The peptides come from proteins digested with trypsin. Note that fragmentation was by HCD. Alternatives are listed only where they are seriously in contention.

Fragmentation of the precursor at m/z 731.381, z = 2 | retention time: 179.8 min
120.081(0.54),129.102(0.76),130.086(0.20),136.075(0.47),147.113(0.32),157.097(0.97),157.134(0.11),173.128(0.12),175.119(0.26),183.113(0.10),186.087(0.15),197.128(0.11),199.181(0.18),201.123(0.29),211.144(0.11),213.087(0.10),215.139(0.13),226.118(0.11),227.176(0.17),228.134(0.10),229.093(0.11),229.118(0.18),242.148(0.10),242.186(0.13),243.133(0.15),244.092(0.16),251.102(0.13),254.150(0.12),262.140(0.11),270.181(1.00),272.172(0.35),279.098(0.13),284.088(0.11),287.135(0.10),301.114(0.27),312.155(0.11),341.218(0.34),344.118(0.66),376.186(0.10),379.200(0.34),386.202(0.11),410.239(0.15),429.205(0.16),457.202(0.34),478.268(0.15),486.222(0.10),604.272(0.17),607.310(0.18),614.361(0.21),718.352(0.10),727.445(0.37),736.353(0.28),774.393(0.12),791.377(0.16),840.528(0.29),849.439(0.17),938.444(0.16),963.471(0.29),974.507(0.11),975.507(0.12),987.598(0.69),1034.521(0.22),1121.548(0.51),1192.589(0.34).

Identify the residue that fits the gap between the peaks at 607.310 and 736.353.
The observed gap, 129.043, agrees with the residue mass of glutamate (E), 129.043.

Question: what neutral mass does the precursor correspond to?
Subtract 1.00728 from the m/z and multiply the result by 2: 1460.747 Da.

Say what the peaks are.
m/z 129.102: a1
m/z 130.086: y1-NH3
m/z 147.113: y1
m/z 157.097: b1
m/z 173.128: internal-VT-CO
m/z 183.113: internal-VT-H2O
m/z 186.087: internal-AN
m/z 201.123: internal-VT
m/z 215.139: internal-LE-CO
m/z 228.134: internal-NL
m/z 229.118: internal-EV
m/z 242.186: a2
m/z 243.133: internal-LE
m/z 270.181: b2
m/z 341.218: b3
m/z 379.200: y3
m/z 386.202: internal-SANL
m/z 410.239: b4-H2O
m/z 478.268: y4
m/z 486.222: internal-NLEE
m/z 607.310: y5
m/z 736.353: y6
m/z 849.439: y7
m/z 963.471: y8
m/z 1034.521: y9
m/z 1121.548: y10
m/z 1192.589: y11

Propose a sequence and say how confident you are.
[+43.0058]-LLASANLEEVTMK
Assignment confidence: confident

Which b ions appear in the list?
b1, b2 and b3.

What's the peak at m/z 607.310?
The m/z 607.310 peak is y5, meaning the last 5 residues (EVTMK), charge 1+.

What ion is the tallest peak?
At m/z 270.181: b2, corresponding to the first 2 residues (LL), charge 1+.